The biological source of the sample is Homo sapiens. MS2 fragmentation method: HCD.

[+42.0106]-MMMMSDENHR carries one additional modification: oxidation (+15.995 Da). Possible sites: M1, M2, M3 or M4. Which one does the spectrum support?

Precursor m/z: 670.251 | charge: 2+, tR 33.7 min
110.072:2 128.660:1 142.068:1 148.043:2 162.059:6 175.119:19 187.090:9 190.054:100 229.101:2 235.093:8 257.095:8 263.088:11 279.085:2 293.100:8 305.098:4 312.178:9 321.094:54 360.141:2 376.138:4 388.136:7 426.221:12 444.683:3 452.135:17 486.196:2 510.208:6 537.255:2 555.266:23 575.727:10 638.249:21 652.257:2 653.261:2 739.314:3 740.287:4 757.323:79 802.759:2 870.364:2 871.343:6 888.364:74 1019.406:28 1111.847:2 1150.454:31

A modification at M1 accounts for b1 at 190.054, y9^2 at 575.727 and y9 at 1150.454, whereas one at M2 does not. The ions b1 at 190.054, b2 at 321.094 and y9 at 1150.454 fit M1 and not M3. There is a fit between b1 at 190.054, b2 at 321.094 and y7 at 888.364 and M1, and none between b1 at 190.054, b2 at 321.094 and y7 at 888.364 and M4. Site: M1. Peptide: [+42.0106]-M[+15.9949]MMMSDENHR.

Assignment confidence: confident, 99%
Identified fragments: 175.119 [y1] | 312.178 [y2] | 426.221 [y3] | 555.266 [y4] | 757.323 [y6] | 888.364 [y7] | 444.683 [y7^2] | 1019.406 [y8] | 510.208 [y8^2] | 1150.454 [y9] | 575.727 [y9^2] | 190.054 [b1] | 321.094 [b2] | 452.135 [b3] | 537.255 [y4-H2O] | 653.261 [y5-NH3] | 739.314 [y6-H2O] | 871.343 [y7-NH3] | 257.095 [b2-CH4SO] | 388.136 [b3-CH4SO] | 162.059 [a1] | 293.100 [a2] | 638.249 [prec-CH4SO^2] | 235.093 [MM-CO internal] | 263.088 [MM internal] | 110.072 [imm. H]